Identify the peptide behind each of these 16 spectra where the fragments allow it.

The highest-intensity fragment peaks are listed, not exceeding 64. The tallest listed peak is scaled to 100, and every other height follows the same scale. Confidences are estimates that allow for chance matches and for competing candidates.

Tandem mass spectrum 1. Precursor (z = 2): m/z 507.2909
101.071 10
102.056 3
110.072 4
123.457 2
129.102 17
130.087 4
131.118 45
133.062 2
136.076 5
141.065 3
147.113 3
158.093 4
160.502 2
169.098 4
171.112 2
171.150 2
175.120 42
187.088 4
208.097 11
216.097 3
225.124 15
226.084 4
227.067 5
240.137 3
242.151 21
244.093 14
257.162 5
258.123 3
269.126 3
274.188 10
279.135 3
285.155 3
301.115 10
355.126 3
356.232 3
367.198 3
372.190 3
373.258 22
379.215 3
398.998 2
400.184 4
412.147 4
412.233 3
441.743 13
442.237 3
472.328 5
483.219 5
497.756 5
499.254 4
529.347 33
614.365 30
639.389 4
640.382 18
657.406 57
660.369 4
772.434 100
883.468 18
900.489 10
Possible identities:
1. LQDQGVVVR, 0.99
Monoisotopic mass: 1012.5665 Da; Intensity explained: 68%; From protein: Large ribosomal subunit protein bL9m (mrpl50, Q7S054); Protein positions: 58-66; Neutral mass: 1012.567 Da
Fragment matches:
772.434,y7
657.406,y6
175.120,y1
529.347,y5
373.258,y3
242.151,b2
640.382,y6-NH3
883.468,y8-NH3
225.124,b2-NH3
244.093,QD internal
441.743,y8-H2O++
101.071,imm. Q
274.188,y2
900.489,y8
301.115,DQG internal
257.162,y2-NH3
472.328,y4
158.093,y1-NH3
400.184,DQGV internal
442.237,y8-NH3++
285.155,QGV internal
356.232,y3-NH3
216.097,QD-CO internal

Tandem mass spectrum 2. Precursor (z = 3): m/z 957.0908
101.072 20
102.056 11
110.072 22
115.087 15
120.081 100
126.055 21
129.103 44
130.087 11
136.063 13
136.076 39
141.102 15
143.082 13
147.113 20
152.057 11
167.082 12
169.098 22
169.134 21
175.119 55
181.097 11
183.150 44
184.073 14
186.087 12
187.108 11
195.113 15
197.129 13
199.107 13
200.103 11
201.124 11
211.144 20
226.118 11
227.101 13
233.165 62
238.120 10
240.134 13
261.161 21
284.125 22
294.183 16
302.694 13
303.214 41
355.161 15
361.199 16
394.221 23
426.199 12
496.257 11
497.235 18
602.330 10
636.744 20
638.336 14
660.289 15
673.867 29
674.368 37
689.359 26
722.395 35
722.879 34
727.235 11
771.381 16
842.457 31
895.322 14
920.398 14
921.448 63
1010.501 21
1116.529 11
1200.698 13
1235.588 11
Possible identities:
1. S[+79.9663]RNSSDSVSSNAAQYGSGIPADAAAMFK, 0.50
2. SRNS[+79.9663]SDSVSSNAAQYGSGIPADAAAMFK, 0.15
3. SRNSS[+79.9663]DSVSSNAAQYGSGIPADAAAMFK, 0.10
4. SRNSSDSVSS[+79.9663]NAAQYGSGIPADAAAMFK, 0.05
5. another sequence or form, 0.20
From protein: mitogen-activated protein kinase (mik-1, V5ILP2); Protein positions: 514-541; Neutral mass: 2868.251 Da
Fragment matches for the first candidate:
120.081,imm. F
921.448,y9
129.103,y1-H2O
136.076,imm. Y
284.125,PAD internal
636.744,b12++
101.072,imm. Q
147.113,y1
497.235,PADAAA internal
294.183,y2
355.161,PADA internal
638.336,y6
895.322,b8-H2O
426.199,PADAA internal
727.235,b6
1235.588,y13
496.257,y4
130.087,y1-NH3

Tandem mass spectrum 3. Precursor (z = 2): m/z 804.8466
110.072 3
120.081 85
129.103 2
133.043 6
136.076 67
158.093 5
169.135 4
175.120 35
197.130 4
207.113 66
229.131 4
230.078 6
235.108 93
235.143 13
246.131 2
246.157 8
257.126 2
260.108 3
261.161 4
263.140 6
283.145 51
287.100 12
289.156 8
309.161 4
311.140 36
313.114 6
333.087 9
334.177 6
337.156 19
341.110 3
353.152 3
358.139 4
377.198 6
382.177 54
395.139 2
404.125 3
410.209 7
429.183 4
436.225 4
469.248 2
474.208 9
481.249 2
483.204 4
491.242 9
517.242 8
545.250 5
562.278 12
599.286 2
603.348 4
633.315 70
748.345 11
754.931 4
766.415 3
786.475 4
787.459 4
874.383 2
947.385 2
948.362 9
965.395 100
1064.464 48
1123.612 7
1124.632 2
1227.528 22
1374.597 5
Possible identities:
1. AYFYVC[+57.0215]GDAANMAR, 0.99
Monoisotopic mass: 1607.6861 Da; Intensity explained: 84%; From protein: NADPH--cytochrome P450 reductase (cprA, Q7SEI4); Protein positions: 639-652; Neutral mass: 1607.679 Da
Fragment matches:
965.395,y9
235.108,b2
120.081,imm. F
633.315,y6
136.076,imm. Y
207.113,a2
382.177,b3
283.145,YF-CO internal
1064.464,y10
311.140,YF internal
175.120,y1
1227.528,y11
235.143,YV-CO internal
562.278,y5
748.345,y7
491.242,y4
948.362,y9-NH3
333.087,C[+57.0215]GD internal
246.157,y2
410.209,FYV internal
377.198,y3
263.140,YV internal
133.043,imm. C(cam)
158.093,y1-NH3
1374.597,y12
483.204,y9++
229.131,y2-NH3
404.125,C[+57.0215]GDA internal
260.108,VC[+57.0215] internal
947.385,y9-H2O
257.126,AAN internal

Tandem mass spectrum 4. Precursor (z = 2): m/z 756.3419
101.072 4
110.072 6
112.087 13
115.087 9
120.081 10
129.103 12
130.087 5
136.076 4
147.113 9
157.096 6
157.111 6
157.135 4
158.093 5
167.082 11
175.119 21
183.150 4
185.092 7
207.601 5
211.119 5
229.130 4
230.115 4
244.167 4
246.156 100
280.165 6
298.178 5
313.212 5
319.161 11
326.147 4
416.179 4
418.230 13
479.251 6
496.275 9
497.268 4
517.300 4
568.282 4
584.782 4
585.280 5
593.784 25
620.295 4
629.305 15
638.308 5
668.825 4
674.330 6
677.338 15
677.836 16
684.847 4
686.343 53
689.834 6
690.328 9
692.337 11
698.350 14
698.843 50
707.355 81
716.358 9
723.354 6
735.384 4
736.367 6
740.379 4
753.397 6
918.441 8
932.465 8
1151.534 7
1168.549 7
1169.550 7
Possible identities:
1. RRNS[+79.9663]PEPFSDAR, 0.55
2. RRNSPEPFS[+79.9663]DAR, 0.45
From protein: RRM domain-containing protein (NCU07421, Q7S1F3); Protein positions: 84-95; Neutral mass: 1510.669 Da
Fragment matches for the first candidate:
246.156,y2
707.355,prec-H3PO4++
175.119,y1
629.305,y11-H3PO4++
112.087,imm. R-NH3
692.337,y6
120.081,imm. F
496.275,b4-H3PO4
918.441,y8
1169.550,b10-H3PO4 M+1
1168.549,b10-H3PO4
674.330,y6-H2O
158.093,y1-NH3
585.280,b10-H3PO4++ M+1
313.212,b2
584.782,b10-H3PO4++
229.130,y2-NH3
620.295,b11-H3PO4++

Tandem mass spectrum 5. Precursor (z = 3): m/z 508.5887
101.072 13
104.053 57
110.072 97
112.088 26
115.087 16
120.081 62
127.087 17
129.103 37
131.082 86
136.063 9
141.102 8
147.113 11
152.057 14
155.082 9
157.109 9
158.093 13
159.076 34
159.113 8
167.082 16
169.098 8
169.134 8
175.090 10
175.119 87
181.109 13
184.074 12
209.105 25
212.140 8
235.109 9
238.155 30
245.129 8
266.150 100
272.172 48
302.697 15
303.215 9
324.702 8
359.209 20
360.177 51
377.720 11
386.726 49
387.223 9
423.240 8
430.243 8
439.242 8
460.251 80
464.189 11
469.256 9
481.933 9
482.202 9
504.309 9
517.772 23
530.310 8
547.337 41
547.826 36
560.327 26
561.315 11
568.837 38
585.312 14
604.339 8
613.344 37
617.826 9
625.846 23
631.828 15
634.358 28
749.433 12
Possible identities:
1. SAMSVSRPLRS[+79.9663]PR, 0.70
2. SAMS[+79.9663]VSRPLRSPR, 0.10
3. SAMSVS[+79.9663]RPLRSPR, 0.05
From protein: Cell cycle inhibitor Nif1 (NCU08606, V5IRB8); Protein positions: 28-40; Neutral mass: 1522.744 Da
Fragment matches for the first candidate:
175.119,y1
131.082,a2
104.053,imm. M
360.177,b7++
272.172,y2
568.837,y10-H3PO4++
159.076,b2
634.358,y11-H3PO4++
112.088,imm. R-NH3
158.093,y1-NH3
157.109,y1-H2O
617.826,y10++
430.243,SVSR internal

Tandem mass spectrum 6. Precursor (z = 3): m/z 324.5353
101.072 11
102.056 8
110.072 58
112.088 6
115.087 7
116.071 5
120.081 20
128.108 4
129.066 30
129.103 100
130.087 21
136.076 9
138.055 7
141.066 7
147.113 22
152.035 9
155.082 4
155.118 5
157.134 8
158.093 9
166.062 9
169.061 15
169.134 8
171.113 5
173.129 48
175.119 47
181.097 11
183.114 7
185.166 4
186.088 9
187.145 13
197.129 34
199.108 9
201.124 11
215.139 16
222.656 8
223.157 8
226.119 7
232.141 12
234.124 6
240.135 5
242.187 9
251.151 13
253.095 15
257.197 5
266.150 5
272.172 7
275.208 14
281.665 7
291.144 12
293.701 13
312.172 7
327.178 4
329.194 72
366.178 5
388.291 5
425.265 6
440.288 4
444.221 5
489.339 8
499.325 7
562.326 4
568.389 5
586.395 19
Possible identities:
1. GQTVPTIKK, 0.99
Monoisotopic mass: 970.5811 Da; Intensity explained: 29%; From protein: non-chaperonin molecular chaperone ATPase (hsp70-2, Q7RW06); Protein positions: 393-401; Neutral mass: 970.584 Da
Fragment matches:
129.103,y1-H2O
147.113,y1
130.087,y1-NH3
586.395,y5
169.061,b2-NH3
275.208,y2
293.701,y5++
101.072,imm. Q
158.093,a2
186.088,b2
489.339,y4
388.291,y3
257.197,y2-H2O
568.389,y5-H2O

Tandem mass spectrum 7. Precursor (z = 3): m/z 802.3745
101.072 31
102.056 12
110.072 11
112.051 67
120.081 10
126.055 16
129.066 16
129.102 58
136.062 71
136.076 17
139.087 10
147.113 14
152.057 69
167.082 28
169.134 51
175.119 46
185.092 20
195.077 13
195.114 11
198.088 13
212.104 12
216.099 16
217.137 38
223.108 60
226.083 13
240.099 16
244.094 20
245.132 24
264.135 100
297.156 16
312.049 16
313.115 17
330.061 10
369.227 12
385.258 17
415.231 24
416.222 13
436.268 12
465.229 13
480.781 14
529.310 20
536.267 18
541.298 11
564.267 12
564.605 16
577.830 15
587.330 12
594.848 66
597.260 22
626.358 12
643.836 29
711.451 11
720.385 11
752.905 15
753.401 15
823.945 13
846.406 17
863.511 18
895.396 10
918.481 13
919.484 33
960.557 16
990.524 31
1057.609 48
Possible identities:
1. DSQDSQGSSQVPPSSIPRS[+79.9663]PIR, 0.45
2. DSQDSQGSSQVPPSS[+79.9663]IPRSPIR, 0.10
3. DSQDSQGSSQVPPS[+79.9663]SIPRSPIR, 0.05
4. another sequence or form, 0.40
Neutral mass: 2404.102 Da
Fragment matches for the first candidate:
594.848,y11-H3PO4++
175.119,y1
101.072,imm. Q
643.836,y11++
385.258,y3
313.115,b3-H2O
823.945,y16-H3PO4++
918.481,y7

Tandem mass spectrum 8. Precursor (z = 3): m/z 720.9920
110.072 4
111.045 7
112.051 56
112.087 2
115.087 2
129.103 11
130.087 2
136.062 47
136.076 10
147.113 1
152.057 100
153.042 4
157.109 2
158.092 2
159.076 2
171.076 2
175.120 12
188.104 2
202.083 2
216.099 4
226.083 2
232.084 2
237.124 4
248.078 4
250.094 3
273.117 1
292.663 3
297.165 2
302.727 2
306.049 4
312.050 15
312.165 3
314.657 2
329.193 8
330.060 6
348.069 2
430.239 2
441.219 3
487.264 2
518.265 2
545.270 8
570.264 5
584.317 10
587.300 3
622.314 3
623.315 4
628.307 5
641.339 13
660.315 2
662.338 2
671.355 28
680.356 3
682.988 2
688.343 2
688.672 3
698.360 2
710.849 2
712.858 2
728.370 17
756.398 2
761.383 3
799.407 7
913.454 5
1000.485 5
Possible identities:
1. RTNS[+79.9663]EKTTYSNASGPGTPGR, 0.60
2. RT[+79.9663]NSEKTTYSNASGPGTPGR, 0.30
From protein: NIMA interactive protein (NCU04570, Q1K666); Protein positions: 748-767; Neutral mass: 2159.954 Da
Fragment matches for the first candidate:
728.370,y8
641.339,y7
175.120,y1
584.317,y6
136.076,imm. Y
329.193,y3
799.407,y9
1000.485,y11
913.454,y10
570.264,b5-H3PO4
216.099,ASG internal
292.663,y6++
312.165,y3-NH3
441.219,b4-H3PO4
688.672,prec-H3PO4+++ M+1
698.360,b6-H3PO4
112.087,imm. R-NH3
487.264,y5
688.343,prec-H3PO4+++
430.239,y4
158.092,y1-NH3
157.109,y1-H2O

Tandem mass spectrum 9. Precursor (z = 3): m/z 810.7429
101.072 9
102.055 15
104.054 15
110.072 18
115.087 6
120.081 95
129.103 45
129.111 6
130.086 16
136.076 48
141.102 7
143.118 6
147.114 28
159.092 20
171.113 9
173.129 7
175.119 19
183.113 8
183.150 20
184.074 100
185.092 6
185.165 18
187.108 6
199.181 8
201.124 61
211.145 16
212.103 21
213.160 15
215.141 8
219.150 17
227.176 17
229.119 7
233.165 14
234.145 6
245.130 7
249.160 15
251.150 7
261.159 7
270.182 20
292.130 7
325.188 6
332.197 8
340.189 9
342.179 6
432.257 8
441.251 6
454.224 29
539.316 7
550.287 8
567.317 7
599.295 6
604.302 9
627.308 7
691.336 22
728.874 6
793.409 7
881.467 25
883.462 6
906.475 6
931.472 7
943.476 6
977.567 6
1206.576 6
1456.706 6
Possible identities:
1. DLSDAVM[+15.9949]LIHLLEC[+57.0215]LSGDSLGR, 0.90
Monoisotopic mass: 2429.1930 Da; Intensity explained: 20%; From protein: Alpha-actinin (NCU06429, Q7RYY6); Protein positions: 348-369; Neutral mass: 2429.207 Da
Fragment matches:
201.124,a2
691.336,y7
175.119,y1
110.072,imm. H
104.054,imm. M
102.055,imm. E
604.302,y6
432.257,y4
229.119,b2
1456.706,y13
906.475,y16-H2O++
728.874,y13++
1206.576,y11

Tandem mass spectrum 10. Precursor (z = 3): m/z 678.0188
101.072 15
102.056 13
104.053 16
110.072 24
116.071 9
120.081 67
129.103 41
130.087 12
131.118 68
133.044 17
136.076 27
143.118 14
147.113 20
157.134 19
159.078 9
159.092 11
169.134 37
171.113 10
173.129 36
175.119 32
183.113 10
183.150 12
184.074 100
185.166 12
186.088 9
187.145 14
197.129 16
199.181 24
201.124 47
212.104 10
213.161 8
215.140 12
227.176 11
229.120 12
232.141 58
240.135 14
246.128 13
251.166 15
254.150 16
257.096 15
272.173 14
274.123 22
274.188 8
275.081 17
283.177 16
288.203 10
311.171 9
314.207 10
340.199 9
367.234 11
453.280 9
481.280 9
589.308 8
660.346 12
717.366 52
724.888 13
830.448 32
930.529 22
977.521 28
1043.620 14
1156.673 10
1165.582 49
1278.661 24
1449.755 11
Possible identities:
1. LC[+57.0215]GGPVGLLGMFLGANKDGR, 0.99
Monoisotopic mass: 2031.0394 Da; Intensity explained: 38%; From protein: OXA-2 (oxa-2, Q1K8Z2); Protein positions: 190-209; Neutral mass: 2031.035 Da
Fragment matches:
120.081,imm. F
232.141,y2
717.366,y7
1165.582,y11
175.119,y1
830.448,y8
977.521,y9
1278.661,y12
274.123,b2
275.081,C[+57.0215]GG internal
133.044,imm. C(cam)
104.053,imm. M
254.150,GPV internal
246.128,a2
724.888,y14++
660.346,y6
367.234,PVGL internal
212.104,GGP internal
311.171,GGPV internal
589.308,y5

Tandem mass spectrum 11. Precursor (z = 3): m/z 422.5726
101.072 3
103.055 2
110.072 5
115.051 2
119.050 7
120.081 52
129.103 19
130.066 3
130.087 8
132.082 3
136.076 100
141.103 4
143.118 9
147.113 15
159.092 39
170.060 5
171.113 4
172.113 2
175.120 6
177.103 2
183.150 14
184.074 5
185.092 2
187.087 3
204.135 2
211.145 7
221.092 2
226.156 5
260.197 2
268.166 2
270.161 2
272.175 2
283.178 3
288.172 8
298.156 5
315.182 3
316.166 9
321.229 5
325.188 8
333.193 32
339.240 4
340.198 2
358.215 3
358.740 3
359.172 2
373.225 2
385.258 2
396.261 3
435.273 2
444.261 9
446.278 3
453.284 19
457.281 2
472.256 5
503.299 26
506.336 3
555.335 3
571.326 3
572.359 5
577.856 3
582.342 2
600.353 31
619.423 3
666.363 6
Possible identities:
1. KPIGGFYGIWK, 0.99
Monoisotopic mass: 1264.6968 Da; Intensity explained: 79%; From protein: Delta(24)-sterol reductase (NCU07072, Q7S6F1); Protein positions: 519-529; Neutral mass: 1264.696 Da
Fragment matches:
136.076,imm. Y
120.081,imm. F
159.092,imm. W
333.193,y2
600.353,b6
503.299,y4
453.284,b5
129.103,y1-H2O
147.113,y1
183.150,PI-CO internal
316.166,y2-NH3
143.118,IG-CO internal
130.087,y1-NH3
325.188,PIGG internal
211.145,PI internal
666.363,y5
226.156,b2
321.229,b3-H2O
472.256,PIGGF internal
572.359,a6
339.240,b3
171.113,IG internal
315.182,y2-H2O
396.261,b4
446.278,y3
268.166,PIG internal
221.092,YG internal
435.273,b5-H2O
115.051,GG internal
582.342,b6-H2O

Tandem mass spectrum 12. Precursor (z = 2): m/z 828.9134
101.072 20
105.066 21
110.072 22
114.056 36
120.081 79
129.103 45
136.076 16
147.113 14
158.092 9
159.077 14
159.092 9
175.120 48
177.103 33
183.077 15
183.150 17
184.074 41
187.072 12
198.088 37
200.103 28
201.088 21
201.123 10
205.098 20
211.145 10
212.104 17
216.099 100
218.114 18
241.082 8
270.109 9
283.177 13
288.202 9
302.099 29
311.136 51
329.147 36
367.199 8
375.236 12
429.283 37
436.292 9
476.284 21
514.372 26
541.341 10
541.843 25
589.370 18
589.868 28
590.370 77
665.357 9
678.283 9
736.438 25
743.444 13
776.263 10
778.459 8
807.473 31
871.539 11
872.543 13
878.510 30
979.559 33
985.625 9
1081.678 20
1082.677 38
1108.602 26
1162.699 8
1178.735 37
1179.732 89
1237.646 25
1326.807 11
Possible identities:
1. GFSQEETAAFLTSLR, 0.99
Monoisotopic mass: 1655.8155 Da; Intensity explained: 28%; From protein: Enoyl-CoA hydratase (NCU09058, Q7S1U1); Protein positions: 135-149; Neutral mass: 1655.812 Da
Fragment matches:
120.081,imm. F
175.120,y1
177.103,a2
979.559,y9
807.473,y7
878.510,y8
1108.602,y10
736.438,y6
1237.646,y11
476.284,y4
205.098,b2
101.072,imm. Q
589.370,y5
375.236,y3
158.092,y1-NH3
288.202,y2

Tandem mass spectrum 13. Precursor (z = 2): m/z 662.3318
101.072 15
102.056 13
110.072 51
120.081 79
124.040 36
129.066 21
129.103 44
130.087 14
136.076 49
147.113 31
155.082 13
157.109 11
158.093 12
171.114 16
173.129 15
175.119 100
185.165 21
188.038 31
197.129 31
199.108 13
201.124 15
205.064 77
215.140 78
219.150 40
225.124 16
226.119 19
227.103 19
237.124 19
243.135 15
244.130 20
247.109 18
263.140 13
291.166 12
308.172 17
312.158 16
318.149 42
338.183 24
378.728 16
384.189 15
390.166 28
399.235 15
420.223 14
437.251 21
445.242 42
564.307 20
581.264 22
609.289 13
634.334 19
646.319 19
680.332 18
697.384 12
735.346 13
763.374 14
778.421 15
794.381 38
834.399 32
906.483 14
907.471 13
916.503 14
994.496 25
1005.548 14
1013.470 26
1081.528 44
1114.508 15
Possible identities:
1. EISSLNVNEYR, 0.99
Monoisotopic mass: 1322.6466 Da; Intensity explained: 30%; From protein: Multidrug resistance protein MDR (NCU07546, Q7RVS1); Protein positions: 1159-1169; Neutral mass: 1322.649 Da
Fragment matches:
175.119,y1
215.140,a2
136.076,imm. Y
1081.528,y9
794.381,y6
994.496,y8
338.183,y2
581.264,y4
680.332,y5
225.124,b2-H2O
312.158,b3-H2O
243.135,b2
907.471,y7
102.056,a1
158.093,y1-NH3
157.109,y1-H2O

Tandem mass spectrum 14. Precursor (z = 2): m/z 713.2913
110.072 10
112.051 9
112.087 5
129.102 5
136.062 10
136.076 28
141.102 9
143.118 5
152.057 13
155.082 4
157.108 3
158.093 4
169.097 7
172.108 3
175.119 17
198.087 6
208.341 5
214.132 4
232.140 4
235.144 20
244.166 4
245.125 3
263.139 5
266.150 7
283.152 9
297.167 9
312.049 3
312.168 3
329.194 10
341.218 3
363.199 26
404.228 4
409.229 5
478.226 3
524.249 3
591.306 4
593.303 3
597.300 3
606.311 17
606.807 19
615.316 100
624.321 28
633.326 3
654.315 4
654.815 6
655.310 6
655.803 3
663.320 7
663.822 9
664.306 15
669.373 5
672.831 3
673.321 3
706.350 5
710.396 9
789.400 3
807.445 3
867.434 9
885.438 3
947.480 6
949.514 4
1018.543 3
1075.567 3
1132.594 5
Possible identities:
1. RGS[+79.9663]SSLS[+79.9663]IDTSR, 0.50
2. RGS[+79.9663]SS[+79.9663]LSIDTSR, 0.25
3. RGS[+79.9663]S[+79.9663]SLSIDTSR, 0.20
From protein: Uncharacterized protein (NCU02945, Q7SHF9); Protein positions: 334-345; Neutral mass: 1424.568 Da
Fragment matches for the first candidate:
363.199,y3
175.119,y1
664.306,prec-H3PO4++
283.152,b3-H3PO4
947.480,y9-H3PO4
112.087,imm. R-NH3
591.306,y5
214.132,b2
158.093,y1-NH3
478.226,y4
157.108,y1-H2O
245.125,y2-NH3

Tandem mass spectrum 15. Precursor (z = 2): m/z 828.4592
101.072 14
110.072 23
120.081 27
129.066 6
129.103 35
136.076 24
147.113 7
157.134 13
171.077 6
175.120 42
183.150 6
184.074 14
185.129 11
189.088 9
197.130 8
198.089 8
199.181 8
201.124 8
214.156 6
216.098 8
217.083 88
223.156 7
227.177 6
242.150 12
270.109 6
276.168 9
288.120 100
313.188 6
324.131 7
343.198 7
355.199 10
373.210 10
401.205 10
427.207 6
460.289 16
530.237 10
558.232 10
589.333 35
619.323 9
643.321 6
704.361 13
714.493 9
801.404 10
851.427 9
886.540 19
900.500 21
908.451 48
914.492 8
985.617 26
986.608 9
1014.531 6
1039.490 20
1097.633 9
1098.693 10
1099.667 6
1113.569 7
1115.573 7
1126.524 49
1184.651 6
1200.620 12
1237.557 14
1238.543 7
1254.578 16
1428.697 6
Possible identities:
1. YAGEHIVGDTVLLLR, 0.90
Monoisotopic mass: 1654.9043 Da; Intensity explained: 18%; From protein: RING-type E3 ubiquitin transferase (NCU02203, Q7S469); Protein positions: 168-182; Neutral mass: 1654.904 Da
Fragment matches:
175.120,y1
985.617,y9
136.076,imm. Y
110.072,imm. H
886.540,y8
1098.693,y10
558.232,b5
530.237,a5
714.493,y6
619.323,b12-H2O++

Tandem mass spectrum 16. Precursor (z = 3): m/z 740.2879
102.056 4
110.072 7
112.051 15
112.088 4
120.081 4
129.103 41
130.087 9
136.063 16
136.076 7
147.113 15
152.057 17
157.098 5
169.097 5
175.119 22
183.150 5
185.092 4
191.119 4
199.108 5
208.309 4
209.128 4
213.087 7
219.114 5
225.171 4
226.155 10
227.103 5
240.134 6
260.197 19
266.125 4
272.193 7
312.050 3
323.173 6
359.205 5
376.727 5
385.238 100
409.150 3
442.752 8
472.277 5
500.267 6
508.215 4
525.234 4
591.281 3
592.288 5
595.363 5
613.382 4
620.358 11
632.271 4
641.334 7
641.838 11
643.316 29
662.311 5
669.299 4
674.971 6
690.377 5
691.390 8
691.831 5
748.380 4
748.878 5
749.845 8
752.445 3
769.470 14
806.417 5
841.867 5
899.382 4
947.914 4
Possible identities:
1. KPDS[+79.9663]DAEDS[+79.9663]DDDPELVRR, 0.90
Monoisotopic mass: 2217.8464 Da; Intensity explained: 37%; From protein: Telomere length regulation protein conserved domain-containing protein (NCU02531, Q7SHT2); Protein positions: 488-505; Neutral mass: 2217.842 Da
Fragment matches:
385.238,y6++
175.119,y1
769.470,y6
226.155,b2
749.845,y13-H3PO4++
442.752,y7++
272.193,y4++
323.173,b3-H2O
500.267,y8++
376.727,y6-NH3++
592.288,y10-H3PO4++
632.271,y10-H2O++
209.128,b2-NH3
525.234,b5-H3PO4
102.056,imm. E
112.088,imm. R-NH3
752.445,y6-NH3

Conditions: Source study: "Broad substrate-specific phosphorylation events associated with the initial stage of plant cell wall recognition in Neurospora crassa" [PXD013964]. Sample from Neurospora crassa. Proteolysis: trypsin. Spectra from Q Exactive.